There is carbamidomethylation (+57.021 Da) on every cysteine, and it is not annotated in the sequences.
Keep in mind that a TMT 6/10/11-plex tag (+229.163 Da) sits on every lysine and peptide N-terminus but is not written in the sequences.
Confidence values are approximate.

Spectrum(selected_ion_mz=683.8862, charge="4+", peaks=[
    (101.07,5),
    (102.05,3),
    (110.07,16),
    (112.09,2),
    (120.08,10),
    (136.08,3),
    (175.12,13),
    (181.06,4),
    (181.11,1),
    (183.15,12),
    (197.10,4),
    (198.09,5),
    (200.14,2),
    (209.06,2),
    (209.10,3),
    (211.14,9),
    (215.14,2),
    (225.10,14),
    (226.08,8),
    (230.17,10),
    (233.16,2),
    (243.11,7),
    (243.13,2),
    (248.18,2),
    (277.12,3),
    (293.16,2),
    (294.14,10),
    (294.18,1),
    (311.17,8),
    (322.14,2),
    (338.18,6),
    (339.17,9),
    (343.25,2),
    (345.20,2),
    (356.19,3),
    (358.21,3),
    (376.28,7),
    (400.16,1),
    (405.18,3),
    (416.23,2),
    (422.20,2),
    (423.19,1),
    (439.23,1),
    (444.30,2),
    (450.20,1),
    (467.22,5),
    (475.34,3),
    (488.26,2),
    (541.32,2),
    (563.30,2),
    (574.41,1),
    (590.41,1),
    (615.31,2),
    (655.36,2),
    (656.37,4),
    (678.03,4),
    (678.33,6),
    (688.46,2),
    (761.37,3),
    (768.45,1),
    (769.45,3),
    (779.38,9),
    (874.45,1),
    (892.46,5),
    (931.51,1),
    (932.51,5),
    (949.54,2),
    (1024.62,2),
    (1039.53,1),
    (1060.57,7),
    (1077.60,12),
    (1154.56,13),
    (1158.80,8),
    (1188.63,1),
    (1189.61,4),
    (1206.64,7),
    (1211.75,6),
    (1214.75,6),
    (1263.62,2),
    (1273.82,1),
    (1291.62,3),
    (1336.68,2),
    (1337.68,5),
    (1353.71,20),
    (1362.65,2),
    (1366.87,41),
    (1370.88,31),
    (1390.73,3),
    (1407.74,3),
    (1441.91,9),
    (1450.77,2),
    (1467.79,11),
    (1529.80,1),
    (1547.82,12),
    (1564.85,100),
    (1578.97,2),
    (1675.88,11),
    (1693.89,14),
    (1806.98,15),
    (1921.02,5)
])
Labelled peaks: y8 = 1370.88, imm. H = 110.07, b8 = 1154.56, imm. F = 120.08, cleaved tag = 230.17, b5 = 779.38, y9 = 1441.91, y6 = 1158.80, y1 = 376.28, b4 = 678.33, b6 = 892.46, b9 = 1291.62, y2 = 475.34, b5-H2O = 761.37, y10 = 1578.97, a9 = 1263.62, b3 = 563.30, y4 = 688.46, b2 = 416.23, b10 = 1362.65, b1 = 345.20, y7 = 1273.82, y3 = 574.41, int. FDH = 400.16, b7 = 1039.53, b6-H2O = 874.45
Putative peptide: DAFDTLFDHAPDKLNVVK
How sure: high, 99%
Elemental formula: C117[13C]12H201N26[15N]3O35 | Monoisotopic mass: 2731.5154 Da | Backbone bonds with an ion: 16 of 17 | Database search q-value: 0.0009 | Protein: Alpha-parvin (PARVA, Q9NVD7) | Protein positions: 248-265 | Species: Homo sapiens | Order not shown by the fragments: K13-L14

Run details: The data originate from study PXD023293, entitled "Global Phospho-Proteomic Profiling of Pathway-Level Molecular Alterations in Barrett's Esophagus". The origin of the sample is Homo sapiens. The sample: material: esophageal biopsy; multiplexed: Barrett's esophagus, paired adjacent normal and non-Barrett's control biopsies. The proteins had been digested by trypsin. Tandem mass spectra were obtained on Q Exactive HF-X. Processing: isotope clusters collapsed and converted to charge 1; other peaks left as measured.